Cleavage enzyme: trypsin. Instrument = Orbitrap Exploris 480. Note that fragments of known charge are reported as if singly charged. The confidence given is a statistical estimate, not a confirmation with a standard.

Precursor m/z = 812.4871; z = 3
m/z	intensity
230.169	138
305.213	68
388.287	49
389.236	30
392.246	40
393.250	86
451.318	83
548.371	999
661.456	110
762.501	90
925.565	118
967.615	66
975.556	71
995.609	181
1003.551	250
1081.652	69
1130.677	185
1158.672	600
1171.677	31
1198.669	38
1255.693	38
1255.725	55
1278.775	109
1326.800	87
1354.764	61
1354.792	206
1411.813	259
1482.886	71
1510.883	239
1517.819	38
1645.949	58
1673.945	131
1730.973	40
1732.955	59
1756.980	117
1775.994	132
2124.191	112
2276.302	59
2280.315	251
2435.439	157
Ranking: {"(tmtpro)-GSNK(tmtpro)YPVGVYTLPK(tmtpro)": "almost certain, 99%"}
Modifications: a TMTpro tag on the N-terminus, a TMTpro tag on K4 and a TMTpro tag on K14
Monoisotopic mass: 2434.4406 Da
Error: -0.4 ppm
Matched intensity: 71%
Bonds covered: 10 of 13
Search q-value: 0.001
Neutral mass: 2434.439 Da
Marked peaks: 305.213 [tag ion], 451.318 [y1], 548.371 [y2], 661.456 [y3], 762.501 [y4], 925.565 [y5], 967.615 [a4], 995.609 [b4], 1081.652 [y7], 1130.677 [a5], 1158.672 [b5], 1255.725 [b6], 1326.800 [a7], 1354.792 [b7], 1411.813 [b8], 1482.886 [a9], 1510.883 [b9], 1645.949 [a10], 1673.945 [b10], 1756.980 [b11-H2O], 2435.439 [precursor]